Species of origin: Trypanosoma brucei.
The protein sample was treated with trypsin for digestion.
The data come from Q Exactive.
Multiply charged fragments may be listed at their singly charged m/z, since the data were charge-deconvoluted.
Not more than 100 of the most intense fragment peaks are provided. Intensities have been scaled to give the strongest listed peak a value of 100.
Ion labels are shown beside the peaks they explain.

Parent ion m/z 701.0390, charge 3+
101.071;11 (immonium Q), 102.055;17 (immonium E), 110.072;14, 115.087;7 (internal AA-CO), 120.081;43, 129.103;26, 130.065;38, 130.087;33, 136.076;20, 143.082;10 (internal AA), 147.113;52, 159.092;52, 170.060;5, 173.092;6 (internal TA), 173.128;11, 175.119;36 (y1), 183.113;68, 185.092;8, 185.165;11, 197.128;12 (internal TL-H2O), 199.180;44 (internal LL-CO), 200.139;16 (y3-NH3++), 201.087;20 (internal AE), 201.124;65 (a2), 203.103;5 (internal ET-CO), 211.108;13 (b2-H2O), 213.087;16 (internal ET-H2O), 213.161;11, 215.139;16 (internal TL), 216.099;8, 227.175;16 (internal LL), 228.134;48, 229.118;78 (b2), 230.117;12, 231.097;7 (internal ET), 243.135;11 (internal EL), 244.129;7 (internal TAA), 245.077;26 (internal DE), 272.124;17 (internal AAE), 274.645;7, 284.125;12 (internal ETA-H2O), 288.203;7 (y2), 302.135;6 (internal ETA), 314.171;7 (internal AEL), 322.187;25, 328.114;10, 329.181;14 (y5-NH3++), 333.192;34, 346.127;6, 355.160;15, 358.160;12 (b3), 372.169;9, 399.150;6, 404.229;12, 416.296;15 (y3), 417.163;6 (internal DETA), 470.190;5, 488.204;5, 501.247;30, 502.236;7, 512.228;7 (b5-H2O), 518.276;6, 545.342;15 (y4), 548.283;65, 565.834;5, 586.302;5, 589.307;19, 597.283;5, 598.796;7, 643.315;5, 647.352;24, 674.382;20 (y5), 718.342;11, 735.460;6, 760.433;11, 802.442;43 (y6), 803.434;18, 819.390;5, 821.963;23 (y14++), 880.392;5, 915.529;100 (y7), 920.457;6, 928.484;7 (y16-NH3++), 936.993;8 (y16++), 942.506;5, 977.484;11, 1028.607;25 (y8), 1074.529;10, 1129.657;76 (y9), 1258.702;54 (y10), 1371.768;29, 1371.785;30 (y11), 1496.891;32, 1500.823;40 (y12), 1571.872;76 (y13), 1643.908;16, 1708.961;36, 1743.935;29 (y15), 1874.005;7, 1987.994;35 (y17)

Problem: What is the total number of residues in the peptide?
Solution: It contains 18 residues.

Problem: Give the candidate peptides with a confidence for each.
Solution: LDETAAELETLLQEEKLR
Confidence: 0.99

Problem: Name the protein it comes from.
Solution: ADP-ribosylation factor-like protein 3 (Tb03.25B21.123, Q57XJ5), residues 99 to 116.

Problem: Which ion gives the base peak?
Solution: The annotation at m/z 915.529 is y7, which stands for the last 7 residues (LQEEKLR), charge 1+.

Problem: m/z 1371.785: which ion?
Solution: m/z 1371.785 corresponds to y11, i.e. the last 11 residues (LETLLQEEKLR), charge 1+.